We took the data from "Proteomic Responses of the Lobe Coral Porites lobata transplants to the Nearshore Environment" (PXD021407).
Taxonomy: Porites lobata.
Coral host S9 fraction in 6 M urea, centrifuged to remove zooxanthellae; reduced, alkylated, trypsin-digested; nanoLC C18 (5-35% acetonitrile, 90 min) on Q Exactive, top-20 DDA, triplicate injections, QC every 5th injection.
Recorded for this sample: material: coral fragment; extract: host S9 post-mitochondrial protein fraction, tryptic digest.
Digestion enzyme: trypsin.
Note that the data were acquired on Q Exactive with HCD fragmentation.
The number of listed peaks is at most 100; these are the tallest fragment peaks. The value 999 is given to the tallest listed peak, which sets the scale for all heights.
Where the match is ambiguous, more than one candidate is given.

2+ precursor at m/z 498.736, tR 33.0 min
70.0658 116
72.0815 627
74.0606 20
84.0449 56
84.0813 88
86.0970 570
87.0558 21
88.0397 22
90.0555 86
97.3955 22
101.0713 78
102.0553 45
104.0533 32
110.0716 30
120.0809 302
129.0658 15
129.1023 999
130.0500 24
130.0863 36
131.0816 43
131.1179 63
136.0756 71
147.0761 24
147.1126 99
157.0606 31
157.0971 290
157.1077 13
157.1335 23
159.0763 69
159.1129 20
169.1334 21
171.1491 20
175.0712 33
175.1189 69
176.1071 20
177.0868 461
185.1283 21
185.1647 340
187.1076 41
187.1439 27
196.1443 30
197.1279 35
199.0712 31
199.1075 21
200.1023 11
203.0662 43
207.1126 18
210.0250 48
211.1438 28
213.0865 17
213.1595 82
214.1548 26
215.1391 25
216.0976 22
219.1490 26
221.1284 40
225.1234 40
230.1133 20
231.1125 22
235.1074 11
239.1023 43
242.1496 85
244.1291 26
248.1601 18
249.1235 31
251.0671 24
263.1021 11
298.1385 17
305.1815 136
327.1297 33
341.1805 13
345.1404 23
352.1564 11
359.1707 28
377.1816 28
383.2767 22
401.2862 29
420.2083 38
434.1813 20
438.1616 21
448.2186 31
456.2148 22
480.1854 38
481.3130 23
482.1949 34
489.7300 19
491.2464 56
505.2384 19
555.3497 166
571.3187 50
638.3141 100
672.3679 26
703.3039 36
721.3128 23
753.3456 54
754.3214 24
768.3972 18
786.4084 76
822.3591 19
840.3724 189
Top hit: GVSDFADGTK
Confidence: 99%
Alternatives: n/a
Monoisotopic mass: 995.4560 Da; Bonds covered: 8 of 9; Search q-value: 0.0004
Interpreted peaks: 147.1126 is y1; 248.1601 is y2; 305.1815 is y3; 420.2083 is y4; 491.2464 is y5; 638.3141 is y6; 753.3456 is y7; 840.3724 is y8; 157.0971 is b2; 244.1291 is b3; 130.0863 is y1-NH3; 822.3591 is y8-H2O; 129.1023 is a2; 489.7300 is precursor-H2O^2; 131.0816 is int GT-CO; 159.0763 is int GT; 159.1129 is int VS-CO; 175.0712 is int SD-CO; 187.1076 is int VS; 203.0662 is int SD; 235.1074 is int DF-CO; 263.1021 is int DF; 345.1404 is int ADGT; 72.0815 is imm. V; 74.0606 is imm. T; 84.0813 is imm. K-NH3; 88.0397 is imm. D; 120.0809 is imm. F